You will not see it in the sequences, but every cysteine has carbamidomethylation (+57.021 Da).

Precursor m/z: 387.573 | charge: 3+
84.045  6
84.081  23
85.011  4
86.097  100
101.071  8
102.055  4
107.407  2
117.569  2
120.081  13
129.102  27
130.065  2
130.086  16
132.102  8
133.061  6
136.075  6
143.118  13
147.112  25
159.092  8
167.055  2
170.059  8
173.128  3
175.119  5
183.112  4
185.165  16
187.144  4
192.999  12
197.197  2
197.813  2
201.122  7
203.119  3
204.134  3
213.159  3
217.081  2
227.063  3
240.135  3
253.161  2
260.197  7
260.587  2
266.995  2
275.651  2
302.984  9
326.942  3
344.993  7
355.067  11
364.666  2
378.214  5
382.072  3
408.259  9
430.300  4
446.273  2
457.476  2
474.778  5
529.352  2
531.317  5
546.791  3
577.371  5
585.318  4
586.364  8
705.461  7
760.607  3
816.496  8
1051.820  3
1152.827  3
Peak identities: 147.112 y1 +K, 260.197 y2 +I, 187.144 y3 2+ +I, 430.300 y4 +G, 577.371 y5 +F, 705.461 y6 +K, 474.778 y8 2+ +DQ, 531.317 y9 2+ +L, 213.159 b2 +VL, 129.102 y1-H2O, 130.086 y1-NH3, 816.496 y7-NH3, 185.165 a2, 446.273 internal-KFGI, 84.045 immonium Q-NH3, 84.081 immonium K-NH3, 86.097 immonium L/I, 101.071 immonium Q, 120.081 immonium F
Top hit: VLDQKFGIIK, confident
Monoisotopic mass: 1159.6965 Da
Matched intensity: 59%
Precursor neutral mass: 1159.697 Da

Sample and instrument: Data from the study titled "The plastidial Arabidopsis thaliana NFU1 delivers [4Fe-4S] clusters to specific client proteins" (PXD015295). This one is from Arabidopsis thaliana. Recorded for this sample: material: seedlings; time: 14 days; extract: anti-GFP co-immunoprecipitate. enzyme=trypsin. Run on Q Exactive. These are deconvoluted peaks, so an ion of higher charge, the precursor included, can appear at its 1+ m/z.